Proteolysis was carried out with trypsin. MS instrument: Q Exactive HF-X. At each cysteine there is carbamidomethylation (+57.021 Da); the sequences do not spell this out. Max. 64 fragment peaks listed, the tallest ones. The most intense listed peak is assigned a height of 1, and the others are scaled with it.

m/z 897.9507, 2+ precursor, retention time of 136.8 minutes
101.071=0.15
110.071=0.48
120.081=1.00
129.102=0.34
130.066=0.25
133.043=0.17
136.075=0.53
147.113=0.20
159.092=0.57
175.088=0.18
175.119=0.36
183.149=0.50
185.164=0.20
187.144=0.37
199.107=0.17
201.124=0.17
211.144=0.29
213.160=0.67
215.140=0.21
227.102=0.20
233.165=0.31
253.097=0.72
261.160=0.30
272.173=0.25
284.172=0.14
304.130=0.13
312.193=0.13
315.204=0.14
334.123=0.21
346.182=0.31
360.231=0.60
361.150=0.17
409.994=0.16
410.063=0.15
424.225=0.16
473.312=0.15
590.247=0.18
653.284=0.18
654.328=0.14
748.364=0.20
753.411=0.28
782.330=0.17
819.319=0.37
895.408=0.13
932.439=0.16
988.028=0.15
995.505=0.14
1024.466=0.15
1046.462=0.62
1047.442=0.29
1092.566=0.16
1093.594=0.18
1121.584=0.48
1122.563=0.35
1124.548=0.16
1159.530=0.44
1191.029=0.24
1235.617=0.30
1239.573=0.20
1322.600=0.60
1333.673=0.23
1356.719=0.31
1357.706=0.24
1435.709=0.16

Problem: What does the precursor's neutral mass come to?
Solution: Neutral mass = 2 × (m/z − 1.00728) = 1793.887 Da.

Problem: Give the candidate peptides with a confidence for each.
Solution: VLFIYININDEDNGR (0.99)

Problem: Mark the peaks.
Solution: 120.081 immonium F | 136.075 immonium Y | 175.119 y1 | 185.164 a2 | 213.160 b2 | 346.182 y3 | 360.231 b3 | 424.225 int. FIY | 473.312 b4 | 590.247 y5 | 653.284 y11-NH3++ | 819.319 y7 | 1046.462 y9 | 1159.530 y10 | 1322.600 y11 | 1435.709 y12

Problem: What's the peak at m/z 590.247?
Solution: Peak at m/z 590.247, assigned y5: the last 5 residues (EDNGR), charge 1+.

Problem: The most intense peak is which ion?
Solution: m/z 120.081: immonium F, the immonium ion of phenylalanine.

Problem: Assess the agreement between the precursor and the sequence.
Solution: The calculated m/z equals 897.9547; accordingly, the error equals -4.4 ppm.